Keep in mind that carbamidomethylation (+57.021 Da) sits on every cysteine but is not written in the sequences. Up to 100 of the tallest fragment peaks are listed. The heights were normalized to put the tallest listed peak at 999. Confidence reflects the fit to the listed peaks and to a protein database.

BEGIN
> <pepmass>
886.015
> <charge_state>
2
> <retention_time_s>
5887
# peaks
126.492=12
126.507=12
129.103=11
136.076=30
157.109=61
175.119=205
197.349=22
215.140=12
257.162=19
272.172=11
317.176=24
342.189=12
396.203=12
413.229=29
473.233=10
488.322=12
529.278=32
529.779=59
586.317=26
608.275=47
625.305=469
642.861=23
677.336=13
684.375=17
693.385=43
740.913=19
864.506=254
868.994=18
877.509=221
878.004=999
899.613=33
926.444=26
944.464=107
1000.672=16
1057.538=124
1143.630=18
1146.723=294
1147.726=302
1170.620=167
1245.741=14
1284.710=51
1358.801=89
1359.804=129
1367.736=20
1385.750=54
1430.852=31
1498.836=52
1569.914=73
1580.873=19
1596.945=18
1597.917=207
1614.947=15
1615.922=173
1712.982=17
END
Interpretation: RGQAPDFTALILTLVR
Match probability: 99%
Other contenders: none
Bond coverage: 9 of 15; Precursor neutral mass: 1770.015 Da
Ion assignments: y1-18 157.109 | y1 175.119 | int LT 215.140 | y2-17 257.162 | b3 342.189 | b4-17 396.203 | b4 413.229 | y4 488.322 | b10(2+) 529.278 | b6-17 608.275 | b6 625.305 | b13-17(2+) 684.375 | b14-17(2+) 740.913 | precursor-17(2+) 877.509 | b9-18 926.444 | b9 944.464 | b10 1057.538 | y10 1146.723 | y10 M+1 1147.726 | b11 1170.620 | y12 1358.801 | y12 M+1 1359.804 | b13-17 1367.736 | y15-17 1597.917 | y15 1614.947

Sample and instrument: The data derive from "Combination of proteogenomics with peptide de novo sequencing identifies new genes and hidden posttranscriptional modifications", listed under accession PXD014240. This one is from Sordaria macrospora. Sample conditions: strain: R19027 (wild type); genotype: wild type; genome: PRJNA391581; material: mycelium; time: 7 days; medium: BMM liquid medium; method: trypsin digestion, pH 8. Cleaved with trypsin.